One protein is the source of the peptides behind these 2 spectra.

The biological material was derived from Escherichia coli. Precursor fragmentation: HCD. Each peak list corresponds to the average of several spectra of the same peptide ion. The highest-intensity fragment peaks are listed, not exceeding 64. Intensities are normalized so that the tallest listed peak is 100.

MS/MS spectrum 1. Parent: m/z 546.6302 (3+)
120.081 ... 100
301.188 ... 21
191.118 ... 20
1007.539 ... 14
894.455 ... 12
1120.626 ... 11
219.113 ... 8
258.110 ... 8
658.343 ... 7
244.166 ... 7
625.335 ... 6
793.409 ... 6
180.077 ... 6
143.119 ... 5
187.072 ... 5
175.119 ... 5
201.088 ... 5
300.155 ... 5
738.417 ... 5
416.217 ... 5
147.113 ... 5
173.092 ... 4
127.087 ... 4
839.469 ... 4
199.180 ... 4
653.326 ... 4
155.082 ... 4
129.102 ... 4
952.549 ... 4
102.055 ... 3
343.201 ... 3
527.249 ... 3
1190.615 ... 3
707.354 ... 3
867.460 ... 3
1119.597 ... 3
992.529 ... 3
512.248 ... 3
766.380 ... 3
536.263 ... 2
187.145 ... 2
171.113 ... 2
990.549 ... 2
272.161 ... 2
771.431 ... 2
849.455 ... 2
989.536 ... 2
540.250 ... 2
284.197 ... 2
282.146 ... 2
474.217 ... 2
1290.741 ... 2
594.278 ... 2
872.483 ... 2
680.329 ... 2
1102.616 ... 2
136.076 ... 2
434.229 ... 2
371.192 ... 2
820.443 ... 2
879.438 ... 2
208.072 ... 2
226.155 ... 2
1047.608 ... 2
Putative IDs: {"FAEGILLTLIEDGPK + a sodium ion in place of a proton (+21.982 Da) (site open)": 0.99}
Explained peaks:
- imm E, 102.06
- imm F, 120.08
- int. GP-CO, 127.09
- y1-H2O, 129.10
- int. GI-CO, 143.12
- y1, 147.11
- int. GP, 155.08
- int. GI, 171.11
- a2, 191.12
- b2, 219.11
- y2-H2O, 226.16
- y2, 244.17
- int. GIL, 284.20
- y3, 301.19
- y4, 416.22
- a5, 512.25
- y5-H2O, 527.25
- b5, 540.25
- a6, 625.34
- b6, 653.33
- y6, 658.34
- y7, 771.43
- a8, 839.47
- b8-H2O, 849.46
- b8, 867.46
- y8, 872.48

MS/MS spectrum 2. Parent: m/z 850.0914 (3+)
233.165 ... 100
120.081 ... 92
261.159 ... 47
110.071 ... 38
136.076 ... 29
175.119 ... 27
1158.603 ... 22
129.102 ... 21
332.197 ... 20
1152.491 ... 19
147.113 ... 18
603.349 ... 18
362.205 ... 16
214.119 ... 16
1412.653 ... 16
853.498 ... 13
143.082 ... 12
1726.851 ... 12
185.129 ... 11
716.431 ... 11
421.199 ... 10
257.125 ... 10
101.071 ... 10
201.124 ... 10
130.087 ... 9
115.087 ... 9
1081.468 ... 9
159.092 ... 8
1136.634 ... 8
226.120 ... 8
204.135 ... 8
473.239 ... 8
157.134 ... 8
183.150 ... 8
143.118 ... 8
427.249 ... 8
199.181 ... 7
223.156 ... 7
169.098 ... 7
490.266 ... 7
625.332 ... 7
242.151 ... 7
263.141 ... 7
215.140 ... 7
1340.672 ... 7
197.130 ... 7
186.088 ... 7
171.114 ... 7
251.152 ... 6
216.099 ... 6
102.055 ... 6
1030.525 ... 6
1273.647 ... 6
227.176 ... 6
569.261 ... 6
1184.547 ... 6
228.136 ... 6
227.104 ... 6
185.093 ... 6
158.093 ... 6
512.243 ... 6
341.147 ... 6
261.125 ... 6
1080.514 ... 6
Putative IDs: {"FIAAAANYPENIDPWHILQTGGK and a sodium ion in place of a proton (+21.982 Da), position not fixed by the fragments": 0.99}
Explained peaks:
- imm Q, 101.07
- imm E, 102.06
- imm H, 110.07
- int. AA-CO, 115.09
- imm F, 120.08
- y1-H2O, 129.10
- y1-NH3, 130.09
- imm Y, 136.08
- int. AA, 143.08
- y1, 147.11
- int. IA-CO, 157.13
- int. AN-CO, 158.09
- imm W, 159.09
- int. IA, 185.13
- int. AN, 186.09
- int. IL-CO, 199.18
- y2, 204.14
- int. AAA, 214.12
- int. TGG, 216.10
- int. HI-CO, 223.16
- int. PE, 227.10
- int. IL, 227.18
- int. NI, 228.14
- a2, 233.17
- int. LQ, 242.15
- int. HI, 251.15
- int. AAN, 257.13
- int. YP, 261.13
- b2, 261.16
- b3, 332.20
- int. PEN, 341.15
- y4, 362.21
- int. PWH, 421.20
- y8 2+, 427.25
- y5-NH3, 473.24
- y5, 490.27
- y6, 603.35
- y7, 716.43
- y8, 853.50
- b10-H2O, 1030.53
- y10, 1136.63
- y11, 1273.65
- b13, 1412.65
- y15, 1726.85

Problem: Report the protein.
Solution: NADPH-dependent aldehyde reductase YqhD (yqhD, Q46856).

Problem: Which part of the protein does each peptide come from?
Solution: FIAAAANYPENIDPWHILQTGGK (103-125), FAEGILLTLIEDGPK (216-230).

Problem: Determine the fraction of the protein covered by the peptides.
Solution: 38 out of 387 residues (10%).